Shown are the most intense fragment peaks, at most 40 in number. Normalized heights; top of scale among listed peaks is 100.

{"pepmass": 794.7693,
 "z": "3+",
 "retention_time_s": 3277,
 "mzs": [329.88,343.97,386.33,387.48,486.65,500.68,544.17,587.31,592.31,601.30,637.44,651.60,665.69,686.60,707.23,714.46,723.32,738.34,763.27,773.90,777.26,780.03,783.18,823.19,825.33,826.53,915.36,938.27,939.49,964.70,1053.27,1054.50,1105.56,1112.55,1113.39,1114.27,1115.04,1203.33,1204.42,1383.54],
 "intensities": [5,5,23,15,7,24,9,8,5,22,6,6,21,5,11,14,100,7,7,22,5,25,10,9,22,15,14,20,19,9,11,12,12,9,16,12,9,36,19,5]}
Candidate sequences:
* (tmt)-K(tmt)VSPESNEDISTTVVYR, probability 0.99
Calculated mass: 2381.2844 Da
Mass error: +0.7 ppm
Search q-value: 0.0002
Source protein: Isoform 3 of Glutaminase kidney isoform, mitochondrial (GLS, O94925-3)
Protein positions: 574-590
Organism: Homo sapiens
Residues the ladder does not order: S3-E5, N7-E8, T13-R17
Annotation: 343.97 is b2²⁺; 500.68 is b5²⁺; 544.17 is b6²⁺; 587.31 is b1; 637.44 is y5; 665.69 is b8²⁺; 723.32 is b9²⁺; 738.34 is y6; 823.19 is b11²⁺; 825.33 is y7; 915.36 is b13-NH3²⁺ or b13-H2O²⁺; 938.27 is y8; 1053.27 is y9; 1383.54 is y12

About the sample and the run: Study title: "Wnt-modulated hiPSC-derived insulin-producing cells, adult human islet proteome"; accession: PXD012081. The sample comes from Homo sapiens. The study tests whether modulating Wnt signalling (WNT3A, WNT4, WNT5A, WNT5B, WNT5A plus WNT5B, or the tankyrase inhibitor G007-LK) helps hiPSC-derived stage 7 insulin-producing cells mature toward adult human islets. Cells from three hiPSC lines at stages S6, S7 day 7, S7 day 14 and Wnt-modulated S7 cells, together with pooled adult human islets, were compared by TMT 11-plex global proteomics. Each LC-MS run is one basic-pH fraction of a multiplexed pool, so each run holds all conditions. Cells and islets lysed, FASP digestion, TMT 11-plex labelling, offline basic pH reversed-phase fractionation into 12 fractions; nanoLC (Accucore C18, 2.5 h gradient) on Orbitrap Fusion with multi-notch SPS-MS3 quantification. Conditions of this sample: run type: fraction series; material: hiPSC-derived pancreatic endocrine cells and adult pancreatic islets (mixed in TMT pool); extract: basic pH reversed-phase peptide fraction. The sample was digested using trypsin. Precursors were fragmented using CID; instrument: Orbitrap Fusion. Low-resolution MS/MS; allow 0.5 m/z on fragment masses.